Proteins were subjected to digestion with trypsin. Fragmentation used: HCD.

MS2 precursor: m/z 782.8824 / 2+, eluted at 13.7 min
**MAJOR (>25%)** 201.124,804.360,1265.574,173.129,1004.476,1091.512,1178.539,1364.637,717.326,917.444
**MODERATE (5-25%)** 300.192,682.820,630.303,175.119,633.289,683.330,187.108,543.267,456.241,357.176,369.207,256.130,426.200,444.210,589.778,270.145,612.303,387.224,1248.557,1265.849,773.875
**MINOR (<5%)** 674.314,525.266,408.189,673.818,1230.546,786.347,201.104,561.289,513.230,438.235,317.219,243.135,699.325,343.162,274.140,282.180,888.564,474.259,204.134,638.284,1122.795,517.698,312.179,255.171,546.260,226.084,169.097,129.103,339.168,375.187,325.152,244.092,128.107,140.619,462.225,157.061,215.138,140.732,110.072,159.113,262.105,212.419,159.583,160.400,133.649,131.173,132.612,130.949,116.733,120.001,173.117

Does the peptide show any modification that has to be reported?
None to report.

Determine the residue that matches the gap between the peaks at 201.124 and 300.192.
The gap amounts to 99.068; the matching residue is valine (V) at residue mass 99.068.

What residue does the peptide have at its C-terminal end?
Arginine, R.

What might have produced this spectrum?
TVVSSSSLSSSSSGHR (99%)

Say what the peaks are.
  110.072 immonium H
  159.113 VS-CO internal
  169.097 VS-H2O internal
  173.129 a2
  175.119 y1
  187.108 VS internal
  201.124 b2
  244.092 SSS-H2O internal
  256.130 VSS-H2O internal
  262.105 SSS internal
  274.140 VSS internal
  282.180 b3-H2O
  300.192 b3
  312.179 y2
  375.187 SSSL internal
  387.224 b4
  456.241 b5-H2O
  474.259 b5
  543.267 y5
  546.260 y11^2
  561.289 b6
  589.778 y12^2
  630.303 y6
  633.289 y13^2
  673.818 y14-H2O^2
  674.314 y14-NH3^2
  682.820 y14^2
  699.325 y7-H2O
  717.326 y7
  773.875 precursor-H2O^2
  786.347 y8-H2O
  804.360 y8
  917.444 y9
  1004.476 y10
  1091.512 y11
  1178.539 y12
  1248.557 y13-NH3
  1265.574 y13
  1364.637 y14

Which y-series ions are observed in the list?
y1, y2, y5, y6, y7, y8, y9, y10, y11, y12, y13 and y14.

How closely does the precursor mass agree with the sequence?
Referenced to the computed m/z of 782.8817, the error is +0.9 ppm.

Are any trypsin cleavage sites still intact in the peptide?
None.